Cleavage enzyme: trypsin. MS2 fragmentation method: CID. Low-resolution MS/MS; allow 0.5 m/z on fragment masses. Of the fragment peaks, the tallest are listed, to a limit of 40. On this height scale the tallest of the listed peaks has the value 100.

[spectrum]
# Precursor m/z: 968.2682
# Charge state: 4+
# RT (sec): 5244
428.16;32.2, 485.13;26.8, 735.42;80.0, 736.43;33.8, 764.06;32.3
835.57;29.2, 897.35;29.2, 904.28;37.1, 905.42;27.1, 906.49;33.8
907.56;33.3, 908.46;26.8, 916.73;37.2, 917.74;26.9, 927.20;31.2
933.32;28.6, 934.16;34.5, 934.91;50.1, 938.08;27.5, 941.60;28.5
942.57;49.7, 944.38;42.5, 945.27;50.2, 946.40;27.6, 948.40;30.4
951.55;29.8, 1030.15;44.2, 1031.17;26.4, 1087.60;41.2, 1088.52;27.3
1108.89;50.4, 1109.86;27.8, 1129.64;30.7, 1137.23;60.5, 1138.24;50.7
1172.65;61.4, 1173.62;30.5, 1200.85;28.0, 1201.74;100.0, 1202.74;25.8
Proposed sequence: (cam)-LLIHIPGQSQPSDLLYILDVQPQGGLLC(cam)STQPSPK (15%); LLIH(cam)IPGQSQPSDLLYILDVQPQGGLLC(cam)STQPSPK (10%); LLIHIPGQSQPSD(cam)LLYILDVQPQGGLLC(cam)STQPSPK (5%)
Neutral mass: 3869.044 Da
Assignments under the best match: 428.16 is y4, 735.42 is y14++, 835.57 is b15++, 897.35 is y17-H2O++, 904.28 is y8, 905.42 is y8 isotope, 906.49 is y17++, 1030.15 is b18++, 1087.60 is b19++, 1137.23 is b20++